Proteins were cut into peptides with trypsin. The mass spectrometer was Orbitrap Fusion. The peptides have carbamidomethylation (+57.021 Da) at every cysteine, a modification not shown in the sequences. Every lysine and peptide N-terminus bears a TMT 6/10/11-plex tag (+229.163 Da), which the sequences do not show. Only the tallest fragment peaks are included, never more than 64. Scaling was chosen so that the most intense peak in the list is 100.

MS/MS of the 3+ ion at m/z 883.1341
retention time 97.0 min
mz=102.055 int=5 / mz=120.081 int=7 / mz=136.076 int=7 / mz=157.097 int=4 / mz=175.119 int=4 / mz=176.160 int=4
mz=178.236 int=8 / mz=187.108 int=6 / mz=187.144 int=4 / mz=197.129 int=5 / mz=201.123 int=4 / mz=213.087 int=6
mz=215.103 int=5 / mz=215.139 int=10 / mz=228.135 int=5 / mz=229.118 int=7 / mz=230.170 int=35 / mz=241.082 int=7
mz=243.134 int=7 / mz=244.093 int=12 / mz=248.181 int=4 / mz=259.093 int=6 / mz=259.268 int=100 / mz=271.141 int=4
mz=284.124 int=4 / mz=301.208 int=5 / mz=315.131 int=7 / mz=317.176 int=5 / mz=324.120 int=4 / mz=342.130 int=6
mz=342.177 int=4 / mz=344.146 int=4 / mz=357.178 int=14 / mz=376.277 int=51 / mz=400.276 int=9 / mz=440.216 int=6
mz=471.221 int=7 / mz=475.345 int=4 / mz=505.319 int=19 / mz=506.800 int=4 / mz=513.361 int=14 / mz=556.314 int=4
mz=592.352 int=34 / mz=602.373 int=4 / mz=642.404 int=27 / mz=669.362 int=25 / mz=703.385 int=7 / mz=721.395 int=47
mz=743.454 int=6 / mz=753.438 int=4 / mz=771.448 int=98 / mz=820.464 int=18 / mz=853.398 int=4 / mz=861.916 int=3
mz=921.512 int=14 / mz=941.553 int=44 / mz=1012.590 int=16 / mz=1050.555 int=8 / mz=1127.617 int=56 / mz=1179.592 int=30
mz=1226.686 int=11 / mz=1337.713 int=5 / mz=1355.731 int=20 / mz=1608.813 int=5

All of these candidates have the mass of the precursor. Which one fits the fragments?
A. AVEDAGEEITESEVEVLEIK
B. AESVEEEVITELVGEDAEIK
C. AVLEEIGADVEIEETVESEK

AVLEEIGADVEIEETVESEK, candidate C. b and y ion matches: 3 for A, 2 for B and 18 for C.

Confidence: confident, 99%
Peak assignments: y1 = 376.277; y2 = 505.319; y3 = 592.352; y4 = 721.395; y5 = 820.464; y6 = 921.512; y7 = 1050.555; y8 = 1179.592; b1 = 301.208; b2 = 400.276; b3 = 513.361; b4 = 642.404; b5 = 771.448; b7 = 941.553; b8 = 1012.590; b9 = 1127.617; b10 = 1226.686; b11 = 1355.731; y4-18 = 703.385; b5-18 = 753.438; b11-18 = 1337.713; a5 = 743.454; internal DV-28 = 187.108; internal TV = 201.123; internal DV = 215.103; internal LE-28 = 215.139; internal VE = 229.118; internal EE-18 = 241.082; internal LE = 243.134; internal GAD = 244.093; internal EE = 259.093; internal DVE = 344.146; internal IGAD = 357.178; immonium E = 102.055; intact tag = 230.170